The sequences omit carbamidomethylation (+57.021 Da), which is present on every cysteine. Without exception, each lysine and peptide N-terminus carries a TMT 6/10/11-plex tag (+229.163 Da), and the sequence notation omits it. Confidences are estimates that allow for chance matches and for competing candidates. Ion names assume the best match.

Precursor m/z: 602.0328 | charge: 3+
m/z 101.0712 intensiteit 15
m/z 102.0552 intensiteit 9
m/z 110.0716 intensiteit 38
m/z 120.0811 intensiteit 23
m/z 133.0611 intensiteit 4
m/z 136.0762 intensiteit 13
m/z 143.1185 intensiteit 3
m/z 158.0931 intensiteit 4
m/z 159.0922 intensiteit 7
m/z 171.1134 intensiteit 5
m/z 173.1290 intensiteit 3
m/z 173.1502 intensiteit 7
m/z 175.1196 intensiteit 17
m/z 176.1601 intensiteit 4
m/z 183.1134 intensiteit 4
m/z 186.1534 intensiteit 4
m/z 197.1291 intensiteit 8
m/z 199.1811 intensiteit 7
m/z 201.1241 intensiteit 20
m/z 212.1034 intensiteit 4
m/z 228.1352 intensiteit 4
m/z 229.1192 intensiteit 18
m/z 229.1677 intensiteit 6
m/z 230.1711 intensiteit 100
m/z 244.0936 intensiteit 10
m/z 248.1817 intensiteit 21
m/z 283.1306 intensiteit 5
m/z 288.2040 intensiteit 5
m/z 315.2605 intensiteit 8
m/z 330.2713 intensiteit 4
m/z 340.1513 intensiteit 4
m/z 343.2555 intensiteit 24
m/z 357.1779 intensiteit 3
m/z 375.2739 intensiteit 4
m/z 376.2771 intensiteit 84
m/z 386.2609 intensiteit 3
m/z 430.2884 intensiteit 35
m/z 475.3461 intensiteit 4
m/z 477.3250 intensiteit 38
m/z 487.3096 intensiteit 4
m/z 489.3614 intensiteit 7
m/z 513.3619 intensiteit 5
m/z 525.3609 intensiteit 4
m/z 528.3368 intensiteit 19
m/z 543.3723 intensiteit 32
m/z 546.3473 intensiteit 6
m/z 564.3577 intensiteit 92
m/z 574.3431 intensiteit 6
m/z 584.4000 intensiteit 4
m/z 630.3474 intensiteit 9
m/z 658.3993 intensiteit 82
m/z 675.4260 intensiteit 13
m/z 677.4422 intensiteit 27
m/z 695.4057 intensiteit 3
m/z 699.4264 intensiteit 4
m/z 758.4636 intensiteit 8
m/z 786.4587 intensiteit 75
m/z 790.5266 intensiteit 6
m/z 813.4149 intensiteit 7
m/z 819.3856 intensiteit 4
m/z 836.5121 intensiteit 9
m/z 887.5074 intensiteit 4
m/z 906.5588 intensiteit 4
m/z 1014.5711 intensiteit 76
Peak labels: 376.2771 y1 | 477.3250 y2 | 564.3577 y3 | 677.4422 y4 | 790.5266 y5 | 343.2555 b1 | 430.2884 b2 | 543.3723 b3 | 658.3993 b4 | 786.4587 b5 | 1014.5711 b7 | 546.3473 y3-18 | 525.3609 b3-18 | 315.2605 a1 | 758.4636 a5 | 173.1290 int(SL-28) | 183.1134 int(SL-18) | 201.1241 int(SL) | 229.1192 int(LD) | 244.0936 int(DQ) | 357.1779 int(LDQ) | 101.0712 immonium Q | 230.1711 whole tag
Assignment: ISLDQIDLLSTK
Confidence in the match: 99%
Competing matches: none
Theoretical neutral mass: 1803.0759 Da
Backbone bonds with an ion: 10 of 11
Species: Homo sapiens
Measured neutral mass: 1803.077 Da

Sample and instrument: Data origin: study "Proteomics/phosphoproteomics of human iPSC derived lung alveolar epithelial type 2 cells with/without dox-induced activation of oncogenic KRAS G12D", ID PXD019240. The origin of the sample is Homo sapiens. Sample details: strain: iPSC line with NKX2-1 GFP and SFTPC tdTomato reporters; material: iPSC-derived alveolar epithelial type 2 cells; genotype: doxycycline-inducible KRAS G12D in AAVS1; extract: whole proteome; tmt mix: doxycycline vs vehicle. Cleaved with trypsin. Run on Q Exactive HF-X. Fragments with a clear isotope pattern were recalculated as singly charged ions.